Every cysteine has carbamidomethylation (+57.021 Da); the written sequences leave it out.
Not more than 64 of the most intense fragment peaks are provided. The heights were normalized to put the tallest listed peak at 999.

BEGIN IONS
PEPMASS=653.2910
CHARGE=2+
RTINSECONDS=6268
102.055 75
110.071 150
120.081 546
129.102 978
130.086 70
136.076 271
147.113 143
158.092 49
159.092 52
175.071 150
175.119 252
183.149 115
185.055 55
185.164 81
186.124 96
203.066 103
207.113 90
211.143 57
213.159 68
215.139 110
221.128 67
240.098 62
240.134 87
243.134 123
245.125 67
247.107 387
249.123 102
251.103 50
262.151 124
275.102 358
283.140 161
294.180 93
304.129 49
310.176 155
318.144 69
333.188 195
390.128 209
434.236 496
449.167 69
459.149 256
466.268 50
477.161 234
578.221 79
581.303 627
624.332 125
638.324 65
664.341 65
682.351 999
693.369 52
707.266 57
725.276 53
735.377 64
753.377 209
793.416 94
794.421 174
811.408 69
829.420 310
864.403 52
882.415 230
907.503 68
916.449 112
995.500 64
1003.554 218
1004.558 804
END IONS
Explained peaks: y1 +R at 175.119, y2 +S at 262.151, y3 +A at 333.188, y4 +T at 434.236, y5 +F at 581.303, y6 +T at 682.351, y7 +F at 829.420, y8 +S at 916.449, b2 +(-17.03)-QY at 275.102, b3 +D at 390.128, b4 +S at 477.161, b6 +FT at 725.276, y1-NH3 at 158.092, y2-NH3 at 245.125, y6-H2O at 664.341, y7-H2O at 811.408, b4-H2O at 459.149, b6-H2O at 707.266, a2 at 247.107, a4 at 449.167, int(DS-CO) at 175.071, int(DS-H2O) at 185.055, int(DS) at 203.066, int(FT-CO) at 221.128, int(FT) at 249.123, imm F at 120.081, imm Y at 136.076
Candidates, best first:
  (-17.03)-QYDSFTFTASR (very high, 99%)
Modified residues: cyclisation to pyroglutamate on the N-terminus
Molecular formula: C59H80N14O20
Precursor error: +0.1 ppm
Backbone bonds with an ion: 9 of 10
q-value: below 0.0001
Protein match: Transmembrane emp24 domain-containing protein 7 (Tmed7, D3YZZ5)
Organism: Mus musculus
Neutral mass: 1304.567 Da
Order not shown by the fragments: Q1-Y2

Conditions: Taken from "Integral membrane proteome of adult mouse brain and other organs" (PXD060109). The specimen is from Mus musculus. Recorded for this sample: genotype: wild type; material: spleen; extract: integral membrane fraction (carbonate-extracted); time: adult. Digestion: trypsin.